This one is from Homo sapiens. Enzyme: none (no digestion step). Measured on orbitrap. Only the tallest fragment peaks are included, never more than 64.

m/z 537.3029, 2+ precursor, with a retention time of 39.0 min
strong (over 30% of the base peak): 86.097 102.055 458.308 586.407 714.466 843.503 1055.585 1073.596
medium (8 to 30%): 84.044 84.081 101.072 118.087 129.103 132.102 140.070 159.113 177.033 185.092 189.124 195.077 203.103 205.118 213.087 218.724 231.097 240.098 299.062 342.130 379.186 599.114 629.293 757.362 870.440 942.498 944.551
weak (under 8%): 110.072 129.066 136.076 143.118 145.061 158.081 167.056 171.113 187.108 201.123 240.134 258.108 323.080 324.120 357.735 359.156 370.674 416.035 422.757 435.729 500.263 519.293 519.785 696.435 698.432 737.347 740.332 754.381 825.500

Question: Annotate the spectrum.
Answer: 132.102 (y1), 189.124 (y2), 458.308 (y4), 586.407 (y5), 714.466 (y6), 357.735 (y6 2+), 843.503 (y7), 944.551 (y8), 231.097 (b2), 942.498 (b8), 171.113 (y2-H2O), 825.500 (y7-H2O), 213.087 (b2-H2O), 342.130 (b3-H2O), 754.381 (b6-H2O), 102.055 (a1), 203.103 (a2), 1073.596 (parent), 240.098 (EQ-H2O internal), 258.108 (EQ internal), 359.156 (TEQ internal), 84.044 (E-H2O immonium), 84.081 (K-NH3 immonium), 86.097 (L/I immonium), 101.072 (Q immonium)

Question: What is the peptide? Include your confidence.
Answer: {"ETEQKRLGL": "very strong, 99%"}

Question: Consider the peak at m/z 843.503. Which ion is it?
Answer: That's y7 at m/z 843.503, in other words the last 7 residues (EQKRLGL), charge 1+.

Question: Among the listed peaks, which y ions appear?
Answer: y1, y2, y4, y5, y6, y7 and y8.